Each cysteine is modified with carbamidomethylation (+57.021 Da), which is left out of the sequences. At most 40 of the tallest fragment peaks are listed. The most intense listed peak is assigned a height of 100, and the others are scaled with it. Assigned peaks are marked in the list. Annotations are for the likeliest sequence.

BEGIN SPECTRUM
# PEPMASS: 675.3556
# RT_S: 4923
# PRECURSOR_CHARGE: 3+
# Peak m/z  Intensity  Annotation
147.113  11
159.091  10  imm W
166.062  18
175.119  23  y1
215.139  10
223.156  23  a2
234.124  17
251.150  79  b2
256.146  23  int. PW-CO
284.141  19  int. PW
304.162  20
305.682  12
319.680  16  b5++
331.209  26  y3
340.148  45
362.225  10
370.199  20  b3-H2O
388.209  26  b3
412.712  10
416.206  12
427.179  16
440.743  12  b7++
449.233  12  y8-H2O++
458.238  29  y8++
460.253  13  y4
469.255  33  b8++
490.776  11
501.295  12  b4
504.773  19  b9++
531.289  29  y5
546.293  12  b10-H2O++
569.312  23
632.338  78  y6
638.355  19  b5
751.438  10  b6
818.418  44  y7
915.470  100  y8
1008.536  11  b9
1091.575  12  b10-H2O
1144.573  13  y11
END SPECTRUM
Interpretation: LHHLHLEGATPWTAEGVR
P(correct): 99%
Other contenders: n/a
Modified residues: none; Intensity explained: 77%; Bonds covered: 15 of 17; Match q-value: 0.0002; From protein: Acetyl-CoA hydrolase (acer-1, Q18599); Position in protein: 86-103; Organism: Caenorhabditis elegans; Neutral mass: 2023.045 Da

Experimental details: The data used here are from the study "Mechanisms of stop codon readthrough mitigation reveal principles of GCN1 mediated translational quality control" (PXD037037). Species listed for the study: Caenorhabditis elegans and Homo sapiens. The proteins underwent trypsin digestion. Measured on Q Exactive HF (HCD).